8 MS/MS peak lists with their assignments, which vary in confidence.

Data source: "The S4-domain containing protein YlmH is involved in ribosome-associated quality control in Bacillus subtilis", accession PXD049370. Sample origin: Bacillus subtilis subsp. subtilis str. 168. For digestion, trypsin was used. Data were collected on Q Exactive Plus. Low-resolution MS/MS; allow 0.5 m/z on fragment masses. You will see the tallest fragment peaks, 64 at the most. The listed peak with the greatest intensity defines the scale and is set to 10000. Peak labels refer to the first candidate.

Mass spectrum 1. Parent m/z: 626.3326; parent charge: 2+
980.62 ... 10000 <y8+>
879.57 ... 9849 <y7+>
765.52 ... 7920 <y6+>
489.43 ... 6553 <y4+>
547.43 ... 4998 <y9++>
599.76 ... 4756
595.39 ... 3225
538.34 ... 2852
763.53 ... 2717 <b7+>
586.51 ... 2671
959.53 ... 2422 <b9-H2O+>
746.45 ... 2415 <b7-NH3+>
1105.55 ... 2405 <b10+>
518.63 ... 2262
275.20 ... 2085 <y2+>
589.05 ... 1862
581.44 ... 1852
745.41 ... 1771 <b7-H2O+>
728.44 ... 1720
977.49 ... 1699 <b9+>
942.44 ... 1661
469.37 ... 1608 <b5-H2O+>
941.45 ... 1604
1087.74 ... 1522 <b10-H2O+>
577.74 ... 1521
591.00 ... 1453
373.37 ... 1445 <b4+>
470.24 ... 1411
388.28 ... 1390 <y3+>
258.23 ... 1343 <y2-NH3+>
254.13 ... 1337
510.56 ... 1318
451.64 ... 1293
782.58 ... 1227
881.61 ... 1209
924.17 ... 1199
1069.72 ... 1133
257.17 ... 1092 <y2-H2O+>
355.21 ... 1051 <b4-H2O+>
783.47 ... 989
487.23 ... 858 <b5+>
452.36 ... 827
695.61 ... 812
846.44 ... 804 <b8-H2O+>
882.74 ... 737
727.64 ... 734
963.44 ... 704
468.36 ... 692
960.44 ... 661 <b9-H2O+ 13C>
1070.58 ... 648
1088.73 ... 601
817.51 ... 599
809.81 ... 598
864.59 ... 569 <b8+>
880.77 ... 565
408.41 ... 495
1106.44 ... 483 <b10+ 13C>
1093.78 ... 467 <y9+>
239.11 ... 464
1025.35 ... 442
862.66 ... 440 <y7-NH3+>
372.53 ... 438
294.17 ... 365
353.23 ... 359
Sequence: GTLTNFETIQK (confidence 0.99)
PTMs: none | Chemical formula: C55H90N14O19 | Protein match: Small ribosomal subunit protein uS2 (rpsB, P21464) | Position in protein: 99-109 | Neutral mass: 1250.651 Da | Peptide ends: one end was not made by the enzyme | Order not fixed by the main ion series: G1-T2, F6-E7

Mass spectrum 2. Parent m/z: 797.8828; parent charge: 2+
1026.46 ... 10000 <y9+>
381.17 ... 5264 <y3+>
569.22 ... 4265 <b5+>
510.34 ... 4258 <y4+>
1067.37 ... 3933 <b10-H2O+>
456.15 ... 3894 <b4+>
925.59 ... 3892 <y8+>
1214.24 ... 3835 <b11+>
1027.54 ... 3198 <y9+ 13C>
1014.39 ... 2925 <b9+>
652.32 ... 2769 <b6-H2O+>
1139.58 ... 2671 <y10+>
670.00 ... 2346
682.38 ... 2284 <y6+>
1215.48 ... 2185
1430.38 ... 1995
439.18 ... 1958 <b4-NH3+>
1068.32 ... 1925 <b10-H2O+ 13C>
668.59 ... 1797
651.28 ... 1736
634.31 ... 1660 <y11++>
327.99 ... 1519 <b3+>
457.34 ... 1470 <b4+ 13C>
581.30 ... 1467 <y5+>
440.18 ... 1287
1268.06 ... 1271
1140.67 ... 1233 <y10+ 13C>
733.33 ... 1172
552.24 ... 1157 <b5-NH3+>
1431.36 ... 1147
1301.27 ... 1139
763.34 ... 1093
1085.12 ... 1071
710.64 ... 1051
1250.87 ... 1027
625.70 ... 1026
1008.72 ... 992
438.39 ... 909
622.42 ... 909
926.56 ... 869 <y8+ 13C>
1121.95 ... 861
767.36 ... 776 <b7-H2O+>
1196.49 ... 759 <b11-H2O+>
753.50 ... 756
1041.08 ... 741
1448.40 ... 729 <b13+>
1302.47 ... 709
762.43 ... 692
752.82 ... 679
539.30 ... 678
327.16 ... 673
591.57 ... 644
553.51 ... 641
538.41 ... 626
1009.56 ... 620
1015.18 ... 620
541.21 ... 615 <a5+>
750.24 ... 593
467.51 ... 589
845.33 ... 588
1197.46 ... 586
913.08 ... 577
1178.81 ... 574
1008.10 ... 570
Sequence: [Formyl]-EGLQITDQTAESFK (confidence 0.85); else another sequence or form (confidence 0.15)
PTMs: formylation on the N-terminus | Chemical formula: C68H107N17O27 | Protein match: Methyl-accepting chemotaxis protein TlpB (tlpB, P39217) | Position in protein: 559-572 | Neutral mass: 1593.751 Da | Order not fixed by the main ion series: E1-L3, D7-Q8, S12-F13

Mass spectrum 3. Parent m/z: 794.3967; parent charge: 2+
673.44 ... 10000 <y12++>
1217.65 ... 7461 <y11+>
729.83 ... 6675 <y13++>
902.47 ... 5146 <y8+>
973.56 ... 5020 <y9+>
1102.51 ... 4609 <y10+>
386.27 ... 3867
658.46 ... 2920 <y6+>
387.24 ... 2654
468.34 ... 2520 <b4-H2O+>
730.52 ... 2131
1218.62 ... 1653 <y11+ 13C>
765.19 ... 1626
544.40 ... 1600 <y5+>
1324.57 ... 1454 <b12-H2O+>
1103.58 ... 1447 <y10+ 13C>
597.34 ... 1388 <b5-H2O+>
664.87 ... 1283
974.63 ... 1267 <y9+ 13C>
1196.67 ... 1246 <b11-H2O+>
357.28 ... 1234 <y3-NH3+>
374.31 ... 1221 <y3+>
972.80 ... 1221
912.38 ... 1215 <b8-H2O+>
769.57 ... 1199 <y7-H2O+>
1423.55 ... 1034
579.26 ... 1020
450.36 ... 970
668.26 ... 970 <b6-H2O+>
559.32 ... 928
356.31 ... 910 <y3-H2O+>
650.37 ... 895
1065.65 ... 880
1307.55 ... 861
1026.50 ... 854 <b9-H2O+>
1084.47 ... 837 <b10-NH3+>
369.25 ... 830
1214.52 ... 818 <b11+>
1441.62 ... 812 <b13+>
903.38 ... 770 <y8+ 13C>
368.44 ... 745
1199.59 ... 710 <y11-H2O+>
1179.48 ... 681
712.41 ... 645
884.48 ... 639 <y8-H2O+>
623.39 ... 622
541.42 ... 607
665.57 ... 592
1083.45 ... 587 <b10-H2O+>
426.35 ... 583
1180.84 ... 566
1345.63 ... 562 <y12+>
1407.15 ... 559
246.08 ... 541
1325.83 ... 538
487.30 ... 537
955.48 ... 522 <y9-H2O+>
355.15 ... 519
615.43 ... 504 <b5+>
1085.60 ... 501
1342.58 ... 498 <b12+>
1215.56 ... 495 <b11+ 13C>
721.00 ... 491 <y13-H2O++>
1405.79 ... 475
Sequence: EIKDQ[Deamidated]ADENGIQVK (confidence 0.99)
PTMs: deamidation on Q5 | Chemical formula: C66H110N18O27 | Protein match: Ribosomal silencing factor RsfS (rsfS, P54457) | Position in protein: 54-67 | Neutral mass: 1586.779 Da | Order not fixed by the main ion series: D7-E8, G10-I11

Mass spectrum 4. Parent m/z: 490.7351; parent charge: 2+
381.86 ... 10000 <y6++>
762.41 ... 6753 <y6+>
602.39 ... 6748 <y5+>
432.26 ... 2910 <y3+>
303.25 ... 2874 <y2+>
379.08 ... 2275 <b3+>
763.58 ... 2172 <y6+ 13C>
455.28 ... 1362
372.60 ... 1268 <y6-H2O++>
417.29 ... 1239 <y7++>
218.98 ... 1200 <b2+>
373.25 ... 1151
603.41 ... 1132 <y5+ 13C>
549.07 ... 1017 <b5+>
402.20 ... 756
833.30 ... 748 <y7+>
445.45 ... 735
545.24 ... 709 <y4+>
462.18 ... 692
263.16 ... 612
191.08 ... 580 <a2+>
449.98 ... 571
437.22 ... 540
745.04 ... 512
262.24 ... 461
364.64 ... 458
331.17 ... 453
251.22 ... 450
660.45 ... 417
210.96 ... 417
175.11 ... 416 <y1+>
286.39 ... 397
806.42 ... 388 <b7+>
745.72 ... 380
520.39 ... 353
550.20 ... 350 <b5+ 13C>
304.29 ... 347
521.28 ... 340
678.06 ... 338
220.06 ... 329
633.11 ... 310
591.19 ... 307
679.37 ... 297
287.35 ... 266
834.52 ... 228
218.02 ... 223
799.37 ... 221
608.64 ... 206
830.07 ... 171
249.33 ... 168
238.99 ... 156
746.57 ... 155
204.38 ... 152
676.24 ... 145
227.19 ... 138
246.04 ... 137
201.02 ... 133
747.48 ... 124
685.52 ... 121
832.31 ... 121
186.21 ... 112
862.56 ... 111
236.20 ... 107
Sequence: FAC[Carbamidomethyl]GLEQR (confidence 0.99)
PTMs: carbamidomethylation on C3 | Chemical formula: C41H65N13O13S | Protein match: DNA topoisomerase 4 subunit A (parC, Q45066) | Position in protein: 750-757 | Neutral mass: 979.456 Da | Peptide ends: one end was not made by the enzyme | Order not fixed by the main ion series: none

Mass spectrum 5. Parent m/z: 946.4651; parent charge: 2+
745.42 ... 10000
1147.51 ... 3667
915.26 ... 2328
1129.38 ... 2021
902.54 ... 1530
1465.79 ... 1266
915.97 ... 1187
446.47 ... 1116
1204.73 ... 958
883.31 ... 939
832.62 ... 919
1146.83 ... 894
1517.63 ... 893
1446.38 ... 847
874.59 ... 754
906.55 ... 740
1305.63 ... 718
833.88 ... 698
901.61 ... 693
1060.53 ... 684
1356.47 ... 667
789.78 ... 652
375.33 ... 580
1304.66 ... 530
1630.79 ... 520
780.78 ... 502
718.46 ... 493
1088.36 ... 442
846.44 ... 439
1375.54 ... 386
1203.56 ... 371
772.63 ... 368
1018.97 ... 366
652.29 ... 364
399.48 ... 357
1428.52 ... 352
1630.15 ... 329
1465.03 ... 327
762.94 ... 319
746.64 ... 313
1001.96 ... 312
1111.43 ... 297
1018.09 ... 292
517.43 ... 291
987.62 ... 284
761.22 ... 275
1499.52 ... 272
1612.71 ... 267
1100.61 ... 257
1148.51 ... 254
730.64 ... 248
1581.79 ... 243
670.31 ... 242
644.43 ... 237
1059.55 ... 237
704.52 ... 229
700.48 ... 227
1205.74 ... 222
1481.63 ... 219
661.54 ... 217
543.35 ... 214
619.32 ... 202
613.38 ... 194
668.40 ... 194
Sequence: no reliable match
Neutral mass: 1890.916 Da

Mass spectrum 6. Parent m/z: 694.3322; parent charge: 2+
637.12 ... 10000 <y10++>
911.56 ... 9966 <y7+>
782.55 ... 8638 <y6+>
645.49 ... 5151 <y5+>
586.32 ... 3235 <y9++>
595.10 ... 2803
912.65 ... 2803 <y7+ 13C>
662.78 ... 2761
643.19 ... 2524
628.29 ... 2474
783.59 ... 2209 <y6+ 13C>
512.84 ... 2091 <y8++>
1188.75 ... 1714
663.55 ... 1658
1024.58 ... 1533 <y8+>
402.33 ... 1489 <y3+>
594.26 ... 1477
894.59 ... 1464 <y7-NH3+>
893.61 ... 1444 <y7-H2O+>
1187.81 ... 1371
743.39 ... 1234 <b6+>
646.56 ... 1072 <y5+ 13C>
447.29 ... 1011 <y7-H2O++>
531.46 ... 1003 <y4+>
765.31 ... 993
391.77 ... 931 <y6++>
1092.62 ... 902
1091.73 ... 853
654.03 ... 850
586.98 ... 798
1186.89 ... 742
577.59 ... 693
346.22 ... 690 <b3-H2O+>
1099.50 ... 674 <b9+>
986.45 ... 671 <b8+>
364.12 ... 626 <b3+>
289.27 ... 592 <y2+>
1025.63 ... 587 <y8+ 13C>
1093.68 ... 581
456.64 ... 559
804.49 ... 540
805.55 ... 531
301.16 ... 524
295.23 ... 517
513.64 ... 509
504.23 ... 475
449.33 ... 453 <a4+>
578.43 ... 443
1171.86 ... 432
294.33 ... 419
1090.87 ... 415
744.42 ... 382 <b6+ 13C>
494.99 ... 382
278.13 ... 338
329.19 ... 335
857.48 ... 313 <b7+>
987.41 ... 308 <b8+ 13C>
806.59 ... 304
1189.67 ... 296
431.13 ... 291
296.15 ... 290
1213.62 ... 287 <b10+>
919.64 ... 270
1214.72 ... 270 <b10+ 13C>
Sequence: N[Deamidated]TFIEHNEINR (confidence 0.98)
PTMs: deamidation on N1 | Chemical formula: C59H90N18O21 | Protein match: Ribonuclease J1 (rnjA, Q45493) | Position in protein: 277-287 | Neutral mass: 1386.650 Da | Order not fixed by the main ion series: none

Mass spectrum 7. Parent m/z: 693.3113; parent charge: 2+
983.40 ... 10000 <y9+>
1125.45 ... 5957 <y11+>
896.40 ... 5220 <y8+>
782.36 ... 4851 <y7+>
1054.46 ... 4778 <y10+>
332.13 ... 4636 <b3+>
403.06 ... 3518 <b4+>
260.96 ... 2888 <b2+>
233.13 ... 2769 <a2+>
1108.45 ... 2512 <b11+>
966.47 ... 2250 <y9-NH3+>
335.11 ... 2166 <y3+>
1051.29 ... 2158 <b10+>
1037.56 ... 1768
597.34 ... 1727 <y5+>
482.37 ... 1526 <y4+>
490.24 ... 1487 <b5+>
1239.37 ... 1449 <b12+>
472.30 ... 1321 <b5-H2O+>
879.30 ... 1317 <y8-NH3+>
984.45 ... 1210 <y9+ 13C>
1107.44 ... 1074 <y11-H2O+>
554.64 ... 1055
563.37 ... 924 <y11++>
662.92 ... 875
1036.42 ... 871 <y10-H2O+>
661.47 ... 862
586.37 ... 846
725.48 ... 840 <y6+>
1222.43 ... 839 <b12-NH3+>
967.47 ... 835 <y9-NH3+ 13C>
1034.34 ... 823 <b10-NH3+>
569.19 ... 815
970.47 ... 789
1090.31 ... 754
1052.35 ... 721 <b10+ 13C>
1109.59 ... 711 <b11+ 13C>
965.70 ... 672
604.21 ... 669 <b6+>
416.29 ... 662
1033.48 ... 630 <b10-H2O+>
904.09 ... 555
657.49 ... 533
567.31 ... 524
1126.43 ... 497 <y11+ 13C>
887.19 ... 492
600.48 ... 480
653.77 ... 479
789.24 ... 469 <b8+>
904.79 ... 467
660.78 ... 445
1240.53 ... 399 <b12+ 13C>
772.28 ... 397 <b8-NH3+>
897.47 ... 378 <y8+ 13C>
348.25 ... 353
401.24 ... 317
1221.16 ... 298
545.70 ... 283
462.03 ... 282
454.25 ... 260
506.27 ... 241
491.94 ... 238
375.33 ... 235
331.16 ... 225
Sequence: [Delta:H(2)C(2)]-SFAASNGQDFGMK (confidence 0.85); else another sequence or form (confidence 0.15)
PTMs: an acetaldehyde adduct on the N-terminus | Protein match: DNA topoisomerase 4 subunit A (parC, Q45066) | Position in protein: 522-534 | Neutral mass: 1384.608 Da | Order not fixed by the main ion series: S1-F2

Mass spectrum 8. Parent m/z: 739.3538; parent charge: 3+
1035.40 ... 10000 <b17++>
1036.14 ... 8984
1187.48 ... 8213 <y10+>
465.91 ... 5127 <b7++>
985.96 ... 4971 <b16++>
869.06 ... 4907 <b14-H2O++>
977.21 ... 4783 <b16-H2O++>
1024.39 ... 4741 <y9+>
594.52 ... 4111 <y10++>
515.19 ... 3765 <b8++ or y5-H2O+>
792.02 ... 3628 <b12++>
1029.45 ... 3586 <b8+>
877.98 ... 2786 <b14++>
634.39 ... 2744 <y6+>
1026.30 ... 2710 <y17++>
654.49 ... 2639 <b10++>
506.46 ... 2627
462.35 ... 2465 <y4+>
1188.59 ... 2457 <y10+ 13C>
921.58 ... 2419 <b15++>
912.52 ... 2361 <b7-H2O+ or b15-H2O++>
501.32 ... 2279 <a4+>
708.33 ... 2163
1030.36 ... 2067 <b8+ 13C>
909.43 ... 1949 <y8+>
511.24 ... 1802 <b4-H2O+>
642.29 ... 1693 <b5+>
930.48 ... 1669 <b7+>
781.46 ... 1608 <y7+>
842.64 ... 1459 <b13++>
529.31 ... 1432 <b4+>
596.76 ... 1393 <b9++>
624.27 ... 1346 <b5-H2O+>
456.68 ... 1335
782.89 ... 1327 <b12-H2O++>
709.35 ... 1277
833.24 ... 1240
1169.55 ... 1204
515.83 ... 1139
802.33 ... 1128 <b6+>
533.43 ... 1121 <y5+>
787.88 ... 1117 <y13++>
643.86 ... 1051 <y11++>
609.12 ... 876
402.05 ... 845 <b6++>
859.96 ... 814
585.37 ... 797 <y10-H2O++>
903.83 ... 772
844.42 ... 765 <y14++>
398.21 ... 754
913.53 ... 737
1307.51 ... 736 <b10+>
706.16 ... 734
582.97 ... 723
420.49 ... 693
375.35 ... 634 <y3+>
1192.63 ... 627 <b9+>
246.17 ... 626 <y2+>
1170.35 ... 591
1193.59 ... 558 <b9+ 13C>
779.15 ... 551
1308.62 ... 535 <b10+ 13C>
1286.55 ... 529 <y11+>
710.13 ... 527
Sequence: [Formyl]-HHLIIC[Carbamidomethyl]QVYDQM[Oxidation]TASEVK (confidence 0.85); else another sequence or form (confidence 0.15)
PTMs: formylation on the N-terminus, carbamidomethylation on C6 and oxidation on M12 | Chemical formula: C95H150N26O31S2 | Protein match: Uncharacterized protein YabN (yabN, P37556) | Position in protein: 155-172 | Neutral mass: 2215.040 Da | Order not fixed by the main ion series: H2-I4